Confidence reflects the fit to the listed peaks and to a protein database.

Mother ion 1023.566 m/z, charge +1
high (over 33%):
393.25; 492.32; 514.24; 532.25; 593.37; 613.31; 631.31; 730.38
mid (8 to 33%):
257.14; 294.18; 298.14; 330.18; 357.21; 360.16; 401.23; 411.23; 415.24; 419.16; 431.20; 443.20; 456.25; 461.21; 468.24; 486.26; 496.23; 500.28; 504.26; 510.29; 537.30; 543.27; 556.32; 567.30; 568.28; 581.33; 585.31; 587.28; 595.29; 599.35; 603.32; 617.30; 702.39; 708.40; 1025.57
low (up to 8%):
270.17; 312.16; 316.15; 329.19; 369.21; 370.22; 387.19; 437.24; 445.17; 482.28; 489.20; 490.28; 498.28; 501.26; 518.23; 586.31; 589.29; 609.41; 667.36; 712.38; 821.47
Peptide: AMLDTVVFK - near certain, 99%
Mods: none; Elemental formula: C47H78N10O13S; Monoisotopic mass: 1022.5471 Da; Share of listed intensity explained: 60%; Bond coverage: 6 of 8; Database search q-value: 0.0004; Organism: Homo sapiens; Stretches of unproven order: A1-M2, F8-K9
Annotation:
- 294.18: y_2+
- 298.14: int(DTV-H2O)
- 316.15: int(DTV)
- 360.16: int(MLD)
- 393.25: y_3+
- 431.20: b_4+
- 461.21: int(MLDT)
- 492.32: y_4+
- 504.26: a_5+
- 514.24: b_5-H2O+
- 532.25: b_5+
- 593.37: y_5+
- 603.32: a_6+
- 613.31: b_6-H2O+
- 631.31: b_6+
- 702.39: a_7+
- 708.40: y_6+
- 712.38: b_7-H2O+
- 730.38: b_7+
- 821.47: y_7+

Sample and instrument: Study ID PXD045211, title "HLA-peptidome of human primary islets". The sample derives from Homo sapiens. Experimental condition: material: pancreatic islets; clinical group: non-diabetic donor; treatment: none (untreated); extract: HLA class I-bound peptides (W6/32 immunoprecipitation). The peptides were measured without protease digestion. Instrument of acquisition: timsTOF SCP.